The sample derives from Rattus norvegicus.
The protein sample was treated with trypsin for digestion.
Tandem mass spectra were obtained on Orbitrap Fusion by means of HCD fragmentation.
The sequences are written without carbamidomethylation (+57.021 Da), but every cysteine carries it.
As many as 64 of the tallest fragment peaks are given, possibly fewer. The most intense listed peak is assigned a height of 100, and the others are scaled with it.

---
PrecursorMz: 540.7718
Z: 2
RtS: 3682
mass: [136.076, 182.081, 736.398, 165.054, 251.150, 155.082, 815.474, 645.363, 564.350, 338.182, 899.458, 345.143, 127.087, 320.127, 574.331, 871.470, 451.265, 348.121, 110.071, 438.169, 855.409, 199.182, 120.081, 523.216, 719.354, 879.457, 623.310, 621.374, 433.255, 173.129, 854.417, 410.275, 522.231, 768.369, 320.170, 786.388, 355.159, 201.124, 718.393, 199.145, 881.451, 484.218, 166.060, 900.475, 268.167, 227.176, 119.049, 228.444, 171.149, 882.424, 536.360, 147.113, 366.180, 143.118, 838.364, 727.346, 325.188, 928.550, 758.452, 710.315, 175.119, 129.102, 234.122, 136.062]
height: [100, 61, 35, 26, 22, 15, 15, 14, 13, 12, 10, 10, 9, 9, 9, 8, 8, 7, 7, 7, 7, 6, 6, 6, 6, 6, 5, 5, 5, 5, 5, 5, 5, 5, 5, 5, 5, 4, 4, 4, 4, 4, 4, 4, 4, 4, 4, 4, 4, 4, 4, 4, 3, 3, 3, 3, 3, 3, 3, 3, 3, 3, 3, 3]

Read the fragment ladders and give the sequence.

Precursor m/z 540.7718, charge 2+, neutral mass 1079.529 Da.

Start at 1.007 (a proton) and follow the b series from the N-terminus:
b2 251.150: +250.143 = a mass that would fit H + L/I
b3 338.182: +87.032 = S
b4 451.265: +113.083 = L/I
b5 564.350: +113.085 = L/I
b6 621.374: +57.024 = G
b7 736.398: +115.024 = D
b8 899.458: +163.060 = Y
Gap from the last b ion to MH+ - H2O: 163.07 = Y

Sequence with mass gaps: {250.143}SLLGDYY. Leu and Ile weigh the same, so both are written L.

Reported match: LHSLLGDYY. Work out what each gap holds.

- LH: calculated 250.143, observed 250.143
Total: 1079.529 Da calculated, 1079.529 Da from the precursor.

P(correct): 99%
Assigned peaks: 110.071 = immonium H, 136.076 = immonium Y, 173.129 = int. SL-CO, 182.081 = y1, 199.182 = int. LL-CO, 201.124 = int. SL, 227.176 = int. LL, 251.150 = b2, 320.170 = b3-H2O, 338.182 = b3, 345.143 = y2, 433.255 = b4-H2O, 451.265 = b4, 564.350 = b5, 621.374 = b6, 718.393 = b7-H2O, 736.398 = b7, 871.470 = a8, 881.451 = b8-H2O, 899.458 = b8